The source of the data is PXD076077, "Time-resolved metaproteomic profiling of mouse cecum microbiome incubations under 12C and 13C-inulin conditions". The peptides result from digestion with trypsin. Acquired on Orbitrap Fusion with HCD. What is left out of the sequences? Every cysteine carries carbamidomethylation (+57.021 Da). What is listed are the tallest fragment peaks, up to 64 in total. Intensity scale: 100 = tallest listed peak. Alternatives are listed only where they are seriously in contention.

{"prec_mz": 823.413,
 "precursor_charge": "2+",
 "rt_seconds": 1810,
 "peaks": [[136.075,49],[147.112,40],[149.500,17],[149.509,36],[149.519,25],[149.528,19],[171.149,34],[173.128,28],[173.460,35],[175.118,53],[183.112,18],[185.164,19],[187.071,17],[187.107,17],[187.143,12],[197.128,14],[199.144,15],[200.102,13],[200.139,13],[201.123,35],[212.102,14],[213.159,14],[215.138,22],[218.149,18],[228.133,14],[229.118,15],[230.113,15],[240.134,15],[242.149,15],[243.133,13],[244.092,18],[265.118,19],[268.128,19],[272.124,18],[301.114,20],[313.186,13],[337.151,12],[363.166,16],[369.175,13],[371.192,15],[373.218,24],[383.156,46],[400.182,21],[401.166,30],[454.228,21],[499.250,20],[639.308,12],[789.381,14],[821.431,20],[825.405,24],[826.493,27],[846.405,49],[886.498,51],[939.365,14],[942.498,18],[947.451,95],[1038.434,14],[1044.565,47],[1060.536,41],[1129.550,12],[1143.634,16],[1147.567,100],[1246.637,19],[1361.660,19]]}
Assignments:
y1: 175.12
b2: 244.09
y3: 373.22
b4-NH3: 383.16
b4: 400.18
b5: 499.25
y7: 789.38
y8: 846.41
y9: 947.45
y10: 1060.54
y11-H2O: 1129.55
y11: 1147.57
y12: 1246.64
Ranking:
- ENVGVSITGNSTNPTR, 0.98
Elemental formula: C66H112N22O27; Theoretical neutral mass: 1644.8067 Da; Bonds covered: 9 of 15; Cleavage: one end was not made by the enzyme